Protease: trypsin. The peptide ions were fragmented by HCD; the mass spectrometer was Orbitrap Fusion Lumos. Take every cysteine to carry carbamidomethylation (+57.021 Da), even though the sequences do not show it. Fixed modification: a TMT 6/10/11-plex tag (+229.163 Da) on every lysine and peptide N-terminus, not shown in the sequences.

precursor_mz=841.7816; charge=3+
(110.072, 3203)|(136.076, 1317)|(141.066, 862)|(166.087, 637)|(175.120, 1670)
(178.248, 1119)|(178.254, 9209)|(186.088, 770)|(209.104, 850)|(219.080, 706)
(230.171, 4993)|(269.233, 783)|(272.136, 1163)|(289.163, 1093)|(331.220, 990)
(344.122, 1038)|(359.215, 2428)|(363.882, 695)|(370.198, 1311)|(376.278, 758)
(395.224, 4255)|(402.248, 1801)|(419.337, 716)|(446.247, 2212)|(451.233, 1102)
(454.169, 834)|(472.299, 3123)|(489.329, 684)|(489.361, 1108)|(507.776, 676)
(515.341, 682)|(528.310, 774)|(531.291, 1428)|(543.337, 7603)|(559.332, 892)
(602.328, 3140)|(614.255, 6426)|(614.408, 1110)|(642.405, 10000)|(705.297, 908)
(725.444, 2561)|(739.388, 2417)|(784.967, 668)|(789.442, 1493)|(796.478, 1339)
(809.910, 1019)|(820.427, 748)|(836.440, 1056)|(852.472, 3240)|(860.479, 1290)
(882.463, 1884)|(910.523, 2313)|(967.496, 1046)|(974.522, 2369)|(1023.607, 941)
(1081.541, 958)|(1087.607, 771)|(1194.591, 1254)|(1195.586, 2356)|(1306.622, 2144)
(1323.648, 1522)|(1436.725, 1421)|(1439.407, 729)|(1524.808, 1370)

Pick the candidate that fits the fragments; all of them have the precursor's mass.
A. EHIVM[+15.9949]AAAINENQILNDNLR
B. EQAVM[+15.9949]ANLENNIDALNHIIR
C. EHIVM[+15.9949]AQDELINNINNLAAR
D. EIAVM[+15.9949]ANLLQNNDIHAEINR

D, sequence EIAVM[+15.9949]ANLLQNNDIHAEINR.

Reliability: 0.99
Marked peaks:
175.120  y1
289.163  y2
402.248  y3
531.291  y4
602.328  y5
739.388  y6
370.198  y6^2
852.472  y7
967.496  y8
1081.541  y9
1195.586  y10
1323.648  y11
1436.725  y12
359.215  b1
472.299  b2
543.337  b3
642.405  b4
789.442  b5
860.479  b6
974.522  b7
1087.607  b8
272.136  y2-17
1306.622  y11-17
725.444  b5-64
796.478  b6-64
910.523  b7-64
1023.607  b8-64
331.220  a1
515.341  a3
614.408  a4
186.088  AN internal
209.104  HA internal
219.080  M[+15.9949]A internal
344.122  NND internal
451.233  IHAE internal
110.072  Imm-H
230.171  cleaved tag